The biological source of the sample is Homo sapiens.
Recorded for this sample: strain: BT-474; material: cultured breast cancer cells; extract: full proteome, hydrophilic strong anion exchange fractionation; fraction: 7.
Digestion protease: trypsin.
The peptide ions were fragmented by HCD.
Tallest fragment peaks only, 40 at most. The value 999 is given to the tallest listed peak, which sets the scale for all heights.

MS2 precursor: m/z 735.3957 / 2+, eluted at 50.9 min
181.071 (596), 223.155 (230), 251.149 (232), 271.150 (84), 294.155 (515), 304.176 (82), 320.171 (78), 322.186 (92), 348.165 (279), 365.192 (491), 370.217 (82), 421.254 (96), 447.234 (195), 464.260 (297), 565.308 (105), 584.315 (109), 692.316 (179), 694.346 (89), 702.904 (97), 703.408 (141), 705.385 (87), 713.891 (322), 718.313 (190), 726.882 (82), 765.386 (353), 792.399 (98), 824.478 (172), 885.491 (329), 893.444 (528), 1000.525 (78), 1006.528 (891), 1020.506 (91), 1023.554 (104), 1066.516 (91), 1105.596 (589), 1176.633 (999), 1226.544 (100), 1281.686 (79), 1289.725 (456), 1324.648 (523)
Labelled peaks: 181.07 = b1 | 294.16 = b2 | 365.19 = b3 | 464.26 = b4 | 565.31 = y5 | 584.32 = b10 2+ | 694.35 = y6 | 726.88 = prec-NH3 2+ | 765.39 = y7 | 893.44 = y8 | 1006.53 = y9 | 1105.60 = y10 | 1176.63 = y11 | 1289.73 = y12
Peptide: (+43.01)-HIAVLQAEVYGAR
Chance of being right: 99%
Modified residues: carbamylation on the N-terminus
Formula: C65H104N20O19
Precursor error: -1.2 ppm
Intensity explained: 60%
Protein match: Golgi-associated PDZ and coiled-coil motif-containing protein (GOPC, Q9HD26)
Position in protein: 192-204
Residues whose order the peaks leave open: V9-Y10, G11-R13